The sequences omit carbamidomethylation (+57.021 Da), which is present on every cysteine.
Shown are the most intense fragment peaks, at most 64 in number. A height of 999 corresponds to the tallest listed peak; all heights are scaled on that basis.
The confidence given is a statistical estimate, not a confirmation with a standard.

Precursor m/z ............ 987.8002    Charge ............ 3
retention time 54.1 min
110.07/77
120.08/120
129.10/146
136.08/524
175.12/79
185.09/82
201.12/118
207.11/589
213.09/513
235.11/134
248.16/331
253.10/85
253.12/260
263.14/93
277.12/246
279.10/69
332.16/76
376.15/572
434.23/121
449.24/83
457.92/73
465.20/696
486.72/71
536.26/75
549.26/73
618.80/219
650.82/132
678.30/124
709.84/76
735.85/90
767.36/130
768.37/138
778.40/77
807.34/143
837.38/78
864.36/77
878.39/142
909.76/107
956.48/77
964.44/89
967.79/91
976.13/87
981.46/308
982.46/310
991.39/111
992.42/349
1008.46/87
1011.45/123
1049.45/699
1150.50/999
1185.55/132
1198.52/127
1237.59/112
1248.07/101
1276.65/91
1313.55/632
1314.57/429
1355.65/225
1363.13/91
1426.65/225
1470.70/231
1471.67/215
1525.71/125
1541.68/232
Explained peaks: y2 at 248.16, y4 at 434.23, y5 at 549.26, y6 at 678.30, y7 at 807.34, y8 at 878.39, y9 at 992.42, y10 at 1049.45, y11 at 1150.50, y12 at 1313.55, y13 at 1426.65, y14 at 1541.68, y1-H2O at 129.10, APY internal at 332.16, immonium F at 120.08, immonium Y at 136.08
Sequence: (carb)-SKVAPYFERSIVDLYTGNAEEDADTK (fairly high)
Monoisotopic mass: 2960.4040 Da; Error: -8.5 ppm; Intensity explained: 38%; Bonds covered: 12 of 25; Protein match: ERO1-like protein beta (ERO1B, Q86YB8); Protein positions: 315-340; Protein's organism: Homo sapiens; Measured neutral mass: 2960.379 Da; Stretches of unproven order: S1-V12, A23-D24, T25-K26

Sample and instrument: Source species: Homo sapiens. Peptides were fragmented with HCD.